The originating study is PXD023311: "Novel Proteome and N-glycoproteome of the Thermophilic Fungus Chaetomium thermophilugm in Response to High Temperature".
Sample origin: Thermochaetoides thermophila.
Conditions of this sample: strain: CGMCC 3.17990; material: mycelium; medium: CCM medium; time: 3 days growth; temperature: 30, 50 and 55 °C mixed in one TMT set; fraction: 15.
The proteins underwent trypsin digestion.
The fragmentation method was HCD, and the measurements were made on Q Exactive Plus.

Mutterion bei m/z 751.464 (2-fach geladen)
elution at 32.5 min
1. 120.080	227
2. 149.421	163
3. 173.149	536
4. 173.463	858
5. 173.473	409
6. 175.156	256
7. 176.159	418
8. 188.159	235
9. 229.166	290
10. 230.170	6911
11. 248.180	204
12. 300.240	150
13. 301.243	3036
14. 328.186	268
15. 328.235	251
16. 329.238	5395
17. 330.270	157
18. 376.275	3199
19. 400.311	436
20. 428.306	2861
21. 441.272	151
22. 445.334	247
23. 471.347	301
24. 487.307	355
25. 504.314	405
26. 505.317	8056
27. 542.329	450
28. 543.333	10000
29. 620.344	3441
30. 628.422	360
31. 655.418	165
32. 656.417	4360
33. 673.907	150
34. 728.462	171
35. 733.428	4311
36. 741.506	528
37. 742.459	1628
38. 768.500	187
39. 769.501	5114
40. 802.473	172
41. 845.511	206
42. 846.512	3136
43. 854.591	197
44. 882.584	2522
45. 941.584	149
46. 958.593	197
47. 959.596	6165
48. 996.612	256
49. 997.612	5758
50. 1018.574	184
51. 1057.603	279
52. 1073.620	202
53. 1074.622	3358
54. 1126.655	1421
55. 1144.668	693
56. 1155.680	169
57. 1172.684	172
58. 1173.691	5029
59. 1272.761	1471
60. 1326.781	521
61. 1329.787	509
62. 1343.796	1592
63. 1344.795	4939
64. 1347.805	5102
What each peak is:
y1+ +K(+229.16): 376.275
y2+ +E: 505.317
y3+ +D: 620.344
y4+ +L: 733.428
y5+ +L: 846.512
y6+ +L: 959.596
y7+ +D: 1074.622
y8+ +V: 1173.691
b1+ +(+229.16)-V: 329.238
b2+ +V: 428.306
b3+ +D: 543.333
b4+ +L: 656.417
b5+ +L: 769.501
b6+ +L: 882.584
b7+ +D: 997.612
b8+ +E: 1126.655
y2-H2O+: 487.307
y6-H2O+: 941.584
y7-NH3+: 1057.603
y8-H2O+: 1155.680
a1+: 301.243
a2+: 400.311
a4+: 628.422
a5+: 741.506
a6+: 854.591
precursor-H2O++: 742.459
int. VDL: 328.186
int. VDLL: 441.272
whole tag: 230.170
Candidate: (+229.16)-VVDLLLDEK(+229.16) (secure)
Formula: C63[13C]8H122N12[15N]2O20 | Calculated mass: 1500.9169 Da | Bond coverage: 8 of 8 | Measured neutral mass: 1500.913 Da